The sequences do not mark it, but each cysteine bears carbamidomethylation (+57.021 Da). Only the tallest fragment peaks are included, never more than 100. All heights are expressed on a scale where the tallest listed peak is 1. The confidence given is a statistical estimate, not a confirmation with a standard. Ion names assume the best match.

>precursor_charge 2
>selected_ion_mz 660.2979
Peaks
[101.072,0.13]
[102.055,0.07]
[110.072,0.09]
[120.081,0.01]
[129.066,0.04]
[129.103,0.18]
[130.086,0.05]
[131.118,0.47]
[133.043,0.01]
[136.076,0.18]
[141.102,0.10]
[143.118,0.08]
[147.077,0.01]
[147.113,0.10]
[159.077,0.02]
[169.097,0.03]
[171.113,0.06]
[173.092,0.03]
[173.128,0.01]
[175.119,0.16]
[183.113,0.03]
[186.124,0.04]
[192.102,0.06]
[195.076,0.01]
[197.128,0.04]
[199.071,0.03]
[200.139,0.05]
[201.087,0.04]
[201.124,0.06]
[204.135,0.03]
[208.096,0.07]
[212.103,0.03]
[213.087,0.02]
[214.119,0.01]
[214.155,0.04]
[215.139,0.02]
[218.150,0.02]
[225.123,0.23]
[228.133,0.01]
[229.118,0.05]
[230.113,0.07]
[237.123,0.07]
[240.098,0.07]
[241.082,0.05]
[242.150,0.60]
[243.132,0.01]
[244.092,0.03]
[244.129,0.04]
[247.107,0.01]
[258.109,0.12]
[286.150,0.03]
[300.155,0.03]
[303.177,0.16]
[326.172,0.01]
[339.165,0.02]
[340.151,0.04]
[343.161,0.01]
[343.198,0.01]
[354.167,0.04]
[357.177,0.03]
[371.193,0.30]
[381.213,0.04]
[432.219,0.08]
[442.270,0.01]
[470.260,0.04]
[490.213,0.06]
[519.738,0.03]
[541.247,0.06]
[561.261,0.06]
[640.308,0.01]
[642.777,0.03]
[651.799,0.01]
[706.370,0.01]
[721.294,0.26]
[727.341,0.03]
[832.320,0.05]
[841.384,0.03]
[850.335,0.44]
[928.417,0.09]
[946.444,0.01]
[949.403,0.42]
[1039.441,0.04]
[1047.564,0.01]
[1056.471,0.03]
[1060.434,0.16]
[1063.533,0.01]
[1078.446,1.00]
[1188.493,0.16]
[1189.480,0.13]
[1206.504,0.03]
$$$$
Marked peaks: 101.07 is immonium Q, 102.06 is immonium E, 133.04 is immonium C(cam), 175.12 is y1, 201.12 is internal-EV-28, 214.16 is a2, 225.12 is b2-17, 229.12 is internal-EV, 230.11 is internal-QE-28, 240.10 is internal-QE-18, 242.15 is b2, 258.11 is internal-QE, 286.15 is y2-17, 303.18 is y2, 339.17 is internal-QEV-18, 343.20 is a3, 354.17 is b3-17, 357.18 is internal-QEV, 371.19 is b3, 432.22 is y3, 470.26 is b4, 561.26 is y4, 721.29 is y5, 832.32 is y6-18, 850.34 is y6, 949.40 is y7, 1060.43 is y8-18, 1078.45 is y8, 1188.49 is y9-18, 1189.48 is y9-17, 1206.50 is y9
First choice: LQEVECEEQR, near certain, 99%
Modified residues: only the fixed ones
Elemental formula: C52H86N16O22S
Error: -0.8 ppm
Explained intensity: 64%
Bond coverage: 9 of 9
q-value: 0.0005
Protein match: Sorting nexin-1 (Snx1, Q9WV80)
Organism: Mus musculus

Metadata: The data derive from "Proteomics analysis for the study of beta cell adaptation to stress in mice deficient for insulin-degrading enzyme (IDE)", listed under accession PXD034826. Sampled organism(s): Mus musculus. The sample: strain: NOD; material: pancreatic islets. The protein sample was treated with trypsin for digestion. Spectrometer: timsTOF. Fragment m/z values are singly charged equivalents where a charge could be assigned, and as recorded otherwise.